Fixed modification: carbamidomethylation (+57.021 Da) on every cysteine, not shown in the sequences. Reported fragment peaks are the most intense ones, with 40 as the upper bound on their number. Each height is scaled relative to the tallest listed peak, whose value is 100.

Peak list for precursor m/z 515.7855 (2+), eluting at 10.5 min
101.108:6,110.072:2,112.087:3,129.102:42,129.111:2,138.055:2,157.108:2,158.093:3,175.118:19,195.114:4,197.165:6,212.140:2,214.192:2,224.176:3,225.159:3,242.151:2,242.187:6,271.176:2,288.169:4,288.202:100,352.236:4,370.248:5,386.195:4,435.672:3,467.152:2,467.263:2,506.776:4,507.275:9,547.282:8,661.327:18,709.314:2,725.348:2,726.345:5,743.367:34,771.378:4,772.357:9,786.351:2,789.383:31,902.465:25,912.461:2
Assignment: KLQNGSDIR
Reliability: 99%
Elemental formula: C42H75N15O15
Calculated monoisotopic mass: 1029.5567 Da
Mass error: -0.3 ppm
Share of listed intensity explained: 79%
Bonds covered: 6 of 8
Neutral mass: 1029.556 Da
Peak annotations: 101.108 a1, 112.087 immonium R-NH3, 157.108 y1-H2O, 158.093 y1-NH3, 175.118 y1, 214.192 a2, 224.176 b2-H2O, 225.159 b2-NH3, 242.151 int LQ, 242.187 b2, 271.176 y2-NH3, 288.202 y2, 352.236 b3-H2O, 370.248 b3, 467.263 b4-NH3, 506.776 precursor-H2O++, 507.275 precursor-NH3++, 547.282 y5, 661.327 y6, 726.345 b7-NH3, 743.367 b7, 771.378 y7-H2O, 772.357 y7-NH3, 789.383 y7, 902.465 y8

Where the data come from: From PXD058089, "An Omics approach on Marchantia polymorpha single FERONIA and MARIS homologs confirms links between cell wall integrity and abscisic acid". The sample analysed here came from Marchantia polymorpha. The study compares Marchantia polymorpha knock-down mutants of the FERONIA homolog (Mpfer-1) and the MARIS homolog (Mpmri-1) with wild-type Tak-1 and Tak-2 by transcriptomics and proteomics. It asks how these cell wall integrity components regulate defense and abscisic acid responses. Sample details: run type: fraction series; material: thallus with rhizoids; pooled conditions: Tak-1, Tak-2, Mpfer-1, Mpmri-1; extract: strong cation exchange fractionation; fraction: SCX fraction 8. Enzymatic digestion was performed using trypsin. The instrument was Q Exactive Plus, and the fragmentation method was HCD.